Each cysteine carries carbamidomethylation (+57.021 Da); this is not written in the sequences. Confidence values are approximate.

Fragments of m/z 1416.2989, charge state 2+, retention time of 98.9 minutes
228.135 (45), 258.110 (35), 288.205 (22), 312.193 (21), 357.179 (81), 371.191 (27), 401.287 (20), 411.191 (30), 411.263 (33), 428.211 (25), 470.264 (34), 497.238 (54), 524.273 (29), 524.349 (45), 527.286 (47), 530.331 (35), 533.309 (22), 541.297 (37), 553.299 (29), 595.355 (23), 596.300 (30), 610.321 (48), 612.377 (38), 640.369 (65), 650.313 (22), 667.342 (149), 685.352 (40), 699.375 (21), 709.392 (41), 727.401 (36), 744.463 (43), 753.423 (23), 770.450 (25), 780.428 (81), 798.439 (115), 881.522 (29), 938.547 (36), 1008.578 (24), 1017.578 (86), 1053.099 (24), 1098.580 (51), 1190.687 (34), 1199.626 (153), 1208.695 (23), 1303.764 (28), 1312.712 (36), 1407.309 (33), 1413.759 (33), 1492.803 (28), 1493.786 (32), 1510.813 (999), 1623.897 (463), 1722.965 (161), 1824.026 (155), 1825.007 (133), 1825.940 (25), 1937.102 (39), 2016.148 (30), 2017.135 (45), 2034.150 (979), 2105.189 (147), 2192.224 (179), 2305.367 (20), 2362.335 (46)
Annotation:
1510.81	y13
2034.15	y18
1623.90	y14
2192.22	y20
1722.97	y15
1824.03	y16
1199.63	y10
2105.19	y19
798.44	b8
1017.58	y18^2+
780.43	b8-H2O
357.18	b3
640.37	b6
1098.58	y9
527.29	b5
2362.34	y22
524.35	int. PLTVL
2017.14	y18-NH3
228.14	b2
744.46	y6
709.39	b7-H2O
1937.10	y17
612.38	a6
727.40	b7
938.55	y8
1312.71	y11
530.33	y4
258.11	int. QE
470.26	b4
1190.69	b12-H2O
1413.76	y12
411.26	int. PLTV
1493.79	y13-NH3
2016.15	y18-H2O
881.52	y7
1303.76	b13-H2O
1492.80	y13-H2O
1008.58	b10
1053.10	y19^2+
1208.70	b12
288.21	y2
312.19	int. PLT
401.29	y3
Possible identities:
- VQELGLSAPLTVLPTITCGHTIEILR	firm, 99%
Mods: only the fixed ones | Molecular formula: C126H215N33O38S | Explained intensity: 85% | Bond coverage: 22 of 25 | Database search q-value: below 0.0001 | Organism: Homo sapiens | Residues whose order the peaks leave open: V1-Q2, T21-I22, L25-R26

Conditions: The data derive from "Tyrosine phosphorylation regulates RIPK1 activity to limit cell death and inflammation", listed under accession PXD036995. Sample from Homo sapiens. The sample: strain: HEK293T; material: cells; genotype: overexpression of Flag-tagged human RIPK1; treatment: anti-Flag pull-down of Flag-RIPK1; extract: anti-Flag immunoprecipitate, in-gel tryptic digest. Protease for the digest: trypsin. Spectra were recorded on Orbitrap Fusion using HCD fragmentation.